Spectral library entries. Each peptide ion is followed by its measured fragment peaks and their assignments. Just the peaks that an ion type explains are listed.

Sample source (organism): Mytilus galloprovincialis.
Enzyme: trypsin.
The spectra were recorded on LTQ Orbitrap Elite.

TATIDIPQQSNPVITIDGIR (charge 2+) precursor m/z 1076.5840
101.070 6 immonium Q
145.097 27 a2
158.093 6 y1-NH3
169.133 12 PV-CO internal
173.092 48 b2
175.119 28 y1
187.144 39 TI-CO internal
197.128 18 PV internal
198.124 6 PQ-CO internal
201.123 10 ID-CO internal
215.139 17 TI internal
226.118 31 PQ internal
229.118 16 ID internal
256.129 34 b3-H2O
274.140 29 b3
310.214 6 PVI internal
311.172 5 NPV internal
312.155 8 TID-H2O internal
328.198 5 y3-NH3
330.166 45 TID internal
345.224 100 y3
354.177 17 PQQ internal
369.214 5 b4-H2O
401.203 10 ATID internal
411.261 5 PVIT internal
441.210 9 PQQS internal
443.224 6 y4-NH3
460.251 10 y4
484.239 12 b5-H2O
502.251 10 b5
555.251 13 PQQSN internal
573.334 5 y5
674.382 19 y6
787.467 11 y7
983.589 45 y9
1080.603 5 y10-NH3
1097.630 13 y10
1184.663 23 y11
1312.719 19 y12
1423.746 6 y13-NH3
1440.770 6 y13
1519.816 6 y14-H2O
1520.792 5 y14-NH3
1537.829 100 y14
1650.908 5 y15
Posterior probability: 99%

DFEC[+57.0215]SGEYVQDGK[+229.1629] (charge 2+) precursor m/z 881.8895
102.054 7 immonium E
120.080 17 immonium F
133.042 12 immonium C(cam)
136.075 13 immonium Y
145.060 3 SG internal
187.071 4 GE internal
220.074 5 C[+57.0215]S-CO internal
230.058 3 C[+57.0215]S-H2O internal
230.169 39 whole tag
235.107 100 a2
248.069 9 C[+57.0215]S internal
249.122 3 FE-CO internal
262.084 3 EC[+57.0215]-CO internal
263.101 31 b2
272.069 7 EC[+57.0215]-H2O internal
274.102 12 SGE internal
277.117 9 FE internal
287.079 5 C[+57.0215]SG-H2O internal
290.079 7 EC[+57.0215] internal
293.112 3 EY internal
305.090 8 C[+57.0215]SG internal
350.133 3 GEY internal
376.273 11 y1
392.143 9 b3
433.295 53 y2
434.132 5 EC[+57.0215]SG internal
548.321 26 y3
658.369 4 y4-H2O
659.353 10 y4-NH3
676.378 39 y4
775.448 19 y5
938.508 11 y6
1067.548 3 y7
1124.570 4 y8
1211.602 5 y9
Posterior probability: 99%

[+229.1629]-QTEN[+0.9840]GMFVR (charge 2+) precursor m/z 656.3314
104.053 5 immonium M
112.087 3 immonium R-NH3
120.081 22 immonium F
175.119 28 y1
230.170 100 whole tag
257.161 11 y2-NH3
274.187 5 y2
330.234 8 a1
358.228 8 b1
404.228 4 y3-NH3
459.277 5 b2
588.316 5 b3
609.318 56 y5
703.346 9 b4
707.316 4 y6-NH3
724.345 13 y6
760.367 21 b5
863.417 7 a6
891.406 9 b6
954.427 3 y8
Posterior probability: 99%

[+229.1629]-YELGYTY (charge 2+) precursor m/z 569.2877
136.076 100 immonium Y
182.081 27 y1
230.171 42 whole tag
265.120 7 y2-H2O
283.129 8 y2
365.240 13 a1
393.234 32 b1
428.183 4 y3-H2O
494.282 38 a2
522.277 99 b2
607.367 17 a3
635.361 36 b3
692.383 77 b4
827.451 47 a5
855.446 81 b5
928.502 6 a6
938.485 6 b6-H2O
956.494 89 b6
Posterior probability: 99%